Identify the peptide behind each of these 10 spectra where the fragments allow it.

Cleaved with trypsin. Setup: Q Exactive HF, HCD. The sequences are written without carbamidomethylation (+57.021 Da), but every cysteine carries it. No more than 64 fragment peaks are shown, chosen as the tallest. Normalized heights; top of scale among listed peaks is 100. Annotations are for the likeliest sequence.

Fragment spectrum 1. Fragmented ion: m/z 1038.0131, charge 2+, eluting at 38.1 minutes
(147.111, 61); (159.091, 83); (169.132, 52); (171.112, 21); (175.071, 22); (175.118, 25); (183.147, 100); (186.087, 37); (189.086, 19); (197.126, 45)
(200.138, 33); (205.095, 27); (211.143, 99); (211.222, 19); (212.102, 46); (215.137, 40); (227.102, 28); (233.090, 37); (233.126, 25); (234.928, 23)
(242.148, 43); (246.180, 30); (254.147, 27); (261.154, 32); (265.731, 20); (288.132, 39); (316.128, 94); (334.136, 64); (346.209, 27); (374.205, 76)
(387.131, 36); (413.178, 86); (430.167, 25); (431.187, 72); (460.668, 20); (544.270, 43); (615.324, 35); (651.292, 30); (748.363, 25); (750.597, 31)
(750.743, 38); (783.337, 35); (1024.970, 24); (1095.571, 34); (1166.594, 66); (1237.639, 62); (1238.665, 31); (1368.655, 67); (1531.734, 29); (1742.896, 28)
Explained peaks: y1 at 147.111; y2 at 246.180; y9 at 1095.571; y10 at 1166.594; y11 at 1237.639; y12 at 1368.655; y13 at 1531.734; b2 at 233.090; b3 at 334.136; b4 at 431.187; b5 at 544.270; b3-H2O at 316.128; b4-H2O at 413.178; a2 at 205.095; internal PLY at 374.205
Ranked matches: {"[Formyl]-GFTPLYMAAQENHLEVVK": 0.90}
Calculated mass: 2074.0194 Da

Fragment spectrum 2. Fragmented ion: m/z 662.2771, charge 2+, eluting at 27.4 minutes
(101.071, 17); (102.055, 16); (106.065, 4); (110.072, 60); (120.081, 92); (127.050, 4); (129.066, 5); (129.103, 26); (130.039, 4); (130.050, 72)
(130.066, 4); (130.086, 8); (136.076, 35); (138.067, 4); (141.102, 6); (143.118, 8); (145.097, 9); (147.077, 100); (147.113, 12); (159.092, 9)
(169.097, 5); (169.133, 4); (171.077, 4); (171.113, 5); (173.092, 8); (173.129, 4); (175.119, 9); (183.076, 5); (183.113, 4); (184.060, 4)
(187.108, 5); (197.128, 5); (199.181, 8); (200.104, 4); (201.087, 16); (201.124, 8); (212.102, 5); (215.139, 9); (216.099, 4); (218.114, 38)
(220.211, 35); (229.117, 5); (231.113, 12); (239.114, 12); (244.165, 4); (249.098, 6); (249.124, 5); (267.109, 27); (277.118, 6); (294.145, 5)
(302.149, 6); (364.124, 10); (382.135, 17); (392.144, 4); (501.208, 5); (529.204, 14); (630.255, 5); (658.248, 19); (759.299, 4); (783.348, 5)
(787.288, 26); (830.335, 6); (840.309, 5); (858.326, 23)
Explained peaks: y1 at 147.077; y2 at 218.114; b2 at 267.109; b3 at 382.135; b4 at 529.204; b5 at 658.248; b6 at 787.288; b7 at 858.326; y1-H2O at 129.066; y1-NH3 at 130.050; y2-H2O at 200.104; y2-NH3 at 201.087; b2-H2O at 249.098; b3-H2O at 364.124; b7-H2O at 840.309; a2 at 239.114; a4 at 501.208; a5 at 630.255; a6 at 759.299; a7 at 830.335; internal TA-CO at 145.097; internal TA at 173.092; internal FT-H2O at 231.113; internal FT at 249.124; internal FE at 277.118; internal EDF at 392.144; imm. Q at 101.071; imm. E at 102.055; imm. H at 110.072; imm. F at 120.081
Ranked matches: {"HEDFEEAFTAQ": 0.99}
Calculated mass: 1322.5415 Da

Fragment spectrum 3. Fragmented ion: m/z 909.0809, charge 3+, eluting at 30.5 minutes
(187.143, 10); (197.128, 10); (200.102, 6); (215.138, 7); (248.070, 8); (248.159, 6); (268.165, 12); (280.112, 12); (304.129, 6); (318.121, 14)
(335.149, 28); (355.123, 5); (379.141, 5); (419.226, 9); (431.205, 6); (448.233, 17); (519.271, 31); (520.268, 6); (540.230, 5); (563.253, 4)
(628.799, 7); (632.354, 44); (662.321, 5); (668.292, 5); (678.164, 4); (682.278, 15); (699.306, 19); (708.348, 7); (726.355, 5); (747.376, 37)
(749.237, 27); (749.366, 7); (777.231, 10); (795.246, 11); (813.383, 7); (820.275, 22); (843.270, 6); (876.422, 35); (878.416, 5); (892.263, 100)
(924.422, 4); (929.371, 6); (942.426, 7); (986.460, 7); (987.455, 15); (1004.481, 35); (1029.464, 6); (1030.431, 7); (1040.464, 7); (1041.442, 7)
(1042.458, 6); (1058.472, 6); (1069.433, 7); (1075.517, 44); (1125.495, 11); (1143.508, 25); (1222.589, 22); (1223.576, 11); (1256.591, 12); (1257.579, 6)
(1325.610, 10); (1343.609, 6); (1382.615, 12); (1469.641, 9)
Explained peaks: y2 at 335.149; y3 at 448.233; y4 at 519.271; y5 at 632.354; y6 at 747.376; y7 at 876.422; y8 at 1004.481; y9 at 1075.517; y10 at 1222.589; y11 at 1382.615; y12 at 1469.641; b2 at 215.138; b7 at 726.355; b8 at 813.383; b9 at 942.426; b10 at 1029.464; b11 at 1143.508; b12 at 1256.591; b12 2+ at 628.799; b13 at 1343.609; y2-NH3 at 318.121; y3-NH3 at 431.205; y8-H2O at 986.460; y8-NH3 at 987.455; b2-H2O at 197.128; b3-H2O at 268.165; b7-H2O at 708.348; b9-H2O at 924.422; b11-H2O at 1125.495; b11-H2O 2+ at 563.253; b13-H2O at 1325.610; a2 at 187.143; internal AQ at 200.102; internal SC at 248.070; internal CFA at 379.141
Ranked matches: {"LTAMATHSESNLSCFAQEDIAICR": 0.99}
Calculated mass: 2724.2306 Da

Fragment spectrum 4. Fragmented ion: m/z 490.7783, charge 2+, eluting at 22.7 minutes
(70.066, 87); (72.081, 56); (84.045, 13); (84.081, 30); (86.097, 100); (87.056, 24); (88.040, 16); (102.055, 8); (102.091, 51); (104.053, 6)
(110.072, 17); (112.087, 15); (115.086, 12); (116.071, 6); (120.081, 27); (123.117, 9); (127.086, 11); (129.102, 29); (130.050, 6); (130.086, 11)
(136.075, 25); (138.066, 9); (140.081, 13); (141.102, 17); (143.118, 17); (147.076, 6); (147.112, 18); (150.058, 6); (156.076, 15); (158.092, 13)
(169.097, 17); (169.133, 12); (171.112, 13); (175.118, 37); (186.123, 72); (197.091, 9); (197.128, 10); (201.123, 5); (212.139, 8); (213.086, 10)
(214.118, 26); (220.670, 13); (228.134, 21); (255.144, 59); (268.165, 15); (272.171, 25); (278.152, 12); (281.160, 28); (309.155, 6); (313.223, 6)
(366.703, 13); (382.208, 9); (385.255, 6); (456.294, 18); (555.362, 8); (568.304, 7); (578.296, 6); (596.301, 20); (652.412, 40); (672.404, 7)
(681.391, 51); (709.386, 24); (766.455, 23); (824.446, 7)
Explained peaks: y1 at 175.118; y2 at 272.171; y3 at 385.255; y4 at 456.294; y5 at 555.362; y6 at 652.412; y7 at 766.455; b6 at 596.301; b7 at 709.386; y1-NH3 at 158.092; y2-NH3 at 255.144; b2-H2O at 197.091; b6-H2O at 578.296; a1 at 88.040; a6 at 568.304; a7 at 681.391; internal VA-CO at 143.118; internal PV-CO at 169.133; internal VA at 171.112; internal VN-CO at 186.123; internal PV at 197.128; internal VN at 214.118; internal PVA at 268.165; internal NPVA at 382.208; imm. P at 70.066; imm. V at 72.081; imm. L/I at 86.097; imm. N at 87.056; imm. R-NH3 at 112.087
Ranked matches: {"N[Deamidated]VNPVALPR": 0.60, "NVN[Deamidated]PVALPR": 0.35, "NVNPVALPR isolated at M+1": 0.05}

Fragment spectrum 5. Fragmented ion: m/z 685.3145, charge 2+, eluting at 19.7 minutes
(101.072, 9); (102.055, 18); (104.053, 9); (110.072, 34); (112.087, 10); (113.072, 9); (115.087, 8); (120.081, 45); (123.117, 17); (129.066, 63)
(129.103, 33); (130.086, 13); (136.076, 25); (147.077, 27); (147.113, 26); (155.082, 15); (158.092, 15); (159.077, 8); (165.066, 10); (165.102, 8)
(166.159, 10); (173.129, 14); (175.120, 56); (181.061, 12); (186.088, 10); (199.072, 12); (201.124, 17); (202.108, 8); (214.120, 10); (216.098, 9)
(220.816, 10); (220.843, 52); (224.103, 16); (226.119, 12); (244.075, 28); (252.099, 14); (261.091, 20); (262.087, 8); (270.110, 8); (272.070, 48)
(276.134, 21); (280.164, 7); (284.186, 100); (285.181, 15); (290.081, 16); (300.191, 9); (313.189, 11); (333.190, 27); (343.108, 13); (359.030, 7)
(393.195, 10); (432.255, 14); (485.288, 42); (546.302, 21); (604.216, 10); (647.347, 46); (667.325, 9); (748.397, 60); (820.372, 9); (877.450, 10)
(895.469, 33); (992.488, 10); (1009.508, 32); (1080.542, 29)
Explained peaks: y1 at 175.120; y3 at 333.190; y4 at 432.255; y5 at 546.302; y6 at 647.347; y7 at 748.397; y8 at 895.469; y9 at 1009.508; y10 at 1080.542; b2 at 290.081; y1-NH3 at 158.092; y8-H2O at 877.450; y9-NH3 at 992.488; b2-H2O at 272.070; b3-H2O at 343.108; b5-H2O at 604.216; a1 at 102.055; a2 at 262.087; imm. R-NH3 at 112.087; imm. F at 120.081
Ranked matches: {"ECANFTTNVSAR": 0.99}
Calculated mass: 1368.6092 Da

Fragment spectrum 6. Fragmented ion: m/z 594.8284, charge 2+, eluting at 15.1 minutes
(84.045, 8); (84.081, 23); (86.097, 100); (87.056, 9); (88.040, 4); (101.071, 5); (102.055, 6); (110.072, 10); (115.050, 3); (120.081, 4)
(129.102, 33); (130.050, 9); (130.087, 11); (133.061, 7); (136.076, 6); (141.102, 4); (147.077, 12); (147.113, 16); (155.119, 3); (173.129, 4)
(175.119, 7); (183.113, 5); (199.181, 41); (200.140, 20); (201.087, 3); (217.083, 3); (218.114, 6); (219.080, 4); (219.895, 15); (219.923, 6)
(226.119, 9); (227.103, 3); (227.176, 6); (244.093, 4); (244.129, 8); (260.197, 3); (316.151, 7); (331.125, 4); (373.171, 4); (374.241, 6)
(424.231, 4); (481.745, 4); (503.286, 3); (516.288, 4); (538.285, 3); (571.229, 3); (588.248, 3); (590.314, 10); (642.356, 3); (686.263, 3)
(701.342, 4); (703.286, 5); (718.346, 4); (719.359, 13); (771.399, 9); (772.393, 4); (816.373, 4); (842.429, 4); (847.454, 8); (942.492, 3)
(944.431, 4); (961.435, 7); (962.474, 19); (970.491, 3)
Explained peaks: y1 at 147.113; y2 at 260.197; y3 at 374.241; y4 at 503.286; y5 at 590.314; y6 at 719.359; y7 at 847.454; y7 2+ at 424.231; y8 at 962.474; y8 2+ at 481.745; y9 2+ at 538.285; b2 at 227.176; y1-H2O at 129.102; y1-NH3 at 130.087; y6-H2O at 701.342; a2 at 199.181; internal ES at 217.083; internal EN at 244.093; internal DK at 244.129; internal SEN at 331.125; internal DKE at 373.171; imm. E-H2O at 84.045; imm. K-NH3 at 84.081; imm. L/I at 86.097; imm. N at 87.056; imm. D at 88.040; imm. E at 102.055
Ranked matches: {"LIDKESENIK": 0.99}
Calculated mass: 1187.6398 Da

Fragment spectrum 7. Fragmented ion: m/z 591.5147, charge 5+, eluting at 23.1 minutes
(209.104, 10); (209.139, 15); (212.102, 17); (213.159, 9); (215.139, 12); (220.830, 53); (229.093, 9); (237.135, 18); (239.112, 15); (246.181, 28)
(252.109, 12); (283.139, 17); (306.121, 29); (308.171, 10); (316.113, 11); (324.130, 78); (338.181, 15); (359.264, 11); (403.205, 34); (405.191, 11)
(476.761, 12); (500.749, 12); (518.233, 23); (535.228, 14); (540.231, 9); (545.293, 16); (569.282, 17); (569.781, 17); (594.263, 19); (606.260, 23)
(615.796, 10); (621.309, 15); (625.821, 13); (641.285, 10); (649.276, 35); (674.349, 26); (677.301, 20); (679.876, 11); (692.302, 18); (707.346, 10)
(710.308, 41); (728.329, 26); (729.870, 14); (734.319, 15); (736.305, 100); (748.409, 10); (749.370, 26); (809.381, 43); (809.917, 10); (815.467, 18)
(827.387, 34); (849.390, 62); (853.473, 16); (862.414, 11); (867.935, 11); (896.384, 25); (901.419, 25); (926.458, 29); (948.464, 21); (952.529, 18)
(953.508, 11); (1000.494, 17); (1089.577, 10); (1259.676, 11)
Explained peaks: y2 at 246.181; y3 at 359.264; y7 at 815.467; y8 at 952.529; y8 2+ at 476.761; y9 at 1089.577; y9 2+ at 545.293; y11 at 1259.676; y12 2+ at 679.876; y13 2+ at 748.409; y15 2+ at 853.473; b3 at 324.130; b5 at 535.228; b6 at 606.260; b7 at 677.301; b8 at 734.319; b9 at 862.414; b15 2+ at 729.870; b3-H2O at 306.121; b13-H2O 2+ at 615.796; internal PNA at 283.139; internal HVA at 308.171
Ranked matches: {"DAHPNAAGKN[Deamidated]GLTPLHVAVHHNNLDIVK": 0.90}
Calculated mass: 2952.5318 Da

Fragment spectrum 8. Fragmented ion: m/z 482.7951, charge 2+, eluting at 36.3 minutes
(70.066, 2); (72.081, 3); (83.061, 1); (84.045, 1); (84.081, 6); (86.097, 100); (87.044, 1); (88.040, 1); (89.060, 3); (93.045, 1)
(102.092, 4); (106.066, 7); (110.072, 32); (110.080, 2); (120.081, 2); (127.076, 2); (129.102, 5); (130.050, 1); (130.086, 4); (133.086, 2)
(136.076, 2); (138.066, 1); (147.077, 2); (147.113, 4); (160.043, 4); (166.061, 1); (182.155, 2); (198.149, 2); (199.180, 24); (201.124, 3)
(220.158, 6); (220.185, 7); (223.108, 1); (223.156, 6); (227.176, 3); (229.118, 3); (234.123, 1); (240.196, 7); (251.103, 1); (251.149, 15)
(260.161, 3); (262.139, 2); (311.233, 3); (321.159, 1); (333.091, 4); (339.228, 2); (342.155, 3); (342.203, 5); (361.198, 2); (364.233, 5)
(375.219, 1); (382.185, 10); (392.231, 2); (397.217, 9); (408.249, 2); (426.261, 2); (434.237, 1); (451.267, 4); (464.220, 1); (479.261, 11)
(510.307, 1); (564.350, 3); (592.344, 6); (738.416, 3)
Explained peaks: y1 at 147.077; y2 at 260.161; y3 at 397.217; y4 at 510.307; y6 at 738.416; b2 at 227.176; b3 at 342.203; y1-NH3 at 130.050; y6-NH3 2+ at 361.198; a2 at 199.180; internal LD-CO at 201.124; internal LH-CO at 223.156; internal LD at 229.118; internal LH at 251.149; internal LLH at 364.233; internal DLLH at 479.261; imm. Q-NH3 at 84.045; imm. L/I at 86.097; imm. D at 88.040; imm. H at 110.072
Ranked matches: {"LLDLLHLQ": 0.85, "something unlisted": 0.15}
Calculated mass: 963.5753 Da

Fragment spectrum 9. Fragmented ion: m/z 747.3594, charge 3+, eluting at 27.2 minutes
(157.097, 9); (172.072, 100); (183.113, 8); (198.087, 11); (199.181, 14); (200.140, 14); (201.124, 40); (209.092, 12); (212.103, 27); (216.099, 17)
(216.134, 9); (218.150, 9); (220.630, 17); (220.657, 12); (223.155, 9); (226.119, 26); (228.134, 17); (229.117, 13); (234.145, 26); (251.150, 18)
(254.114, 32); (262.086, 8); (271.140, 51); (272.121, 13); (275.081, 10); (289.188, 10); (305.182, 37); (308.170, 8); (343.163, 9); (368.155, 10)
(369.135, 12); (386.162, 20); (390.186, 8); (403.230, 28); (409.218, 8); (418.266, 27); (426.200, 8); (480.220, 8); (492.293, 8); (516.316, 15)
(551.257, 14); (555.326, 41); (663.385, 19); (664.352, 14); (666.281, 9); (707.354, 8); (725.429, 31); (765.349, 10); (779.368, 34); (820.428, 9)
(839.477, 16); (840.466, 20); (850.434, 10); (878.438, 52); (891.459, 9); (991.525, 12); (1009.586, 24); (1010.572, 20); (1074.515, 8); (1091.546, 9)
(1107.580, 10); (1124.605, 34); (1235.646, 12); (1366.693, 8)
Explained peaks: y2 at 234.145; y3 at 305.182; y4 at 418.266; y5 at 555.326; y7 at 725.429; y10 at 1010.572; y11 at 1124.605; b2 at 172.072; b3 at 271.140; y2-H2O at 216.134; y4-NH3 2+ at 201.124; y11-NH3 at 1107.580; y12-NH3 at 1235.646; b3-NH3 at 254.114; b4-H2O at 368.155; internal GV at 157.097; internal NT-H2O at 198.087; internal IN-CO at 200.140; internal NT at 216.099; internal LH-CO at 223.155; internal IN at 228.134; internal DI at 229.117; internal LH at 251.150; internal TC at 262.086; internal CN at 275.081; internal GLH at 308.170; internal DIN at 343.163; internal HLAS at 409.218
Ranked matches: {"NGVDINTCNQNGLN[Deamidated]GLHLASK": 0.50, "NGVDINTCNQN[Deamidated]GLNGLHLASK": 0.45}

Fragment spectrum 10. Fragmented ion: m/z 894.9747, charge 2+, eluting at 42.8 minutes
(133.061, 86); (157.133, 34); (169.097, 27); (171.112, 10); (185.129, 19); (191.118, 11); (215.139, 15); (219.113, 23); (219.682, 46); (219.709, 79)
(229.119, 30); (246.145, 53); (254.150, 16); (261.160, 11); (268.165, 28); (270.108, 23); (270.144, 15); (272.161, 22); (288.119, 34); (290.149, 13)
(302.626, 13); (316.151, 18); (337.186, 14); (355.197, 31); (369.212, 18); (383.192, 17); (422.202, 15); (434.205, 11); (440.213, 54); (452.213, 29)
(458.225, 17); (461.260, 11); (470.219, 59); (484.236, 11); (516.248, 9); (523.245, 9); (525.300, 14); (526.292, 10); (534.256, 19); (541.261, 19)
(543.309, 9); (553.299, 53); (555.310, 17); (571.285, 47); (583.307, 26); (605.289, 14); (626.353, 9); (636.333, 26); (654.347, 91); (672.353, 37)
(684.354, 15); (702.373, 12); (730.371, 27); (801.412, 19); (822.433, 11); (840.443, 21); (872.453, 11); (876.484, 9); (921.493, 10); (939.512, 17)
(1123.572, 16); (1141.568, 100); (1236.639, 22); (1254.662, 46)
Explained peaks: y1 at 133.061; y2 at 246.145; b3 at 288.119; b5 at 458.225; b7 at 672.353; b9 at 840.443; b10 at 939.512; b12 at 1141.568; b13 at 1254.662; y2-NH3 at 229.119; b3-H2O at 270.108; b4-H2O at 383.192; b5-H2O at 440.213; b6-H2O at 553.299; b7-H2O at 654.347; b9-H2O at 822.433; b10-H2O at 921.493; b12-H2O at 1123.572; b13-H2O at 1236.639; internal AI-CO at 157.133; internal PA at 169.097; internal LG at 171.112; internal AI at 185.129; internal FA-CO at 191.118; internal TL at 215.139; internal FA at 219.113; internal GTL-H2O at 254.150; internal LF at 261.160; internal PAV at 268.165; internal TPA at 270.144; internal GTL at 272.161; internal FAA at 290.149; internal SDL at 316.151; internal PAVS at 355.197; internal GLTP at 369.212; internal PAVSDL at 583.307
Ranked matches: {"EGTLGLTPAVSDLFAAIN": 0.99}
Calculated mass: 1787.9305 Da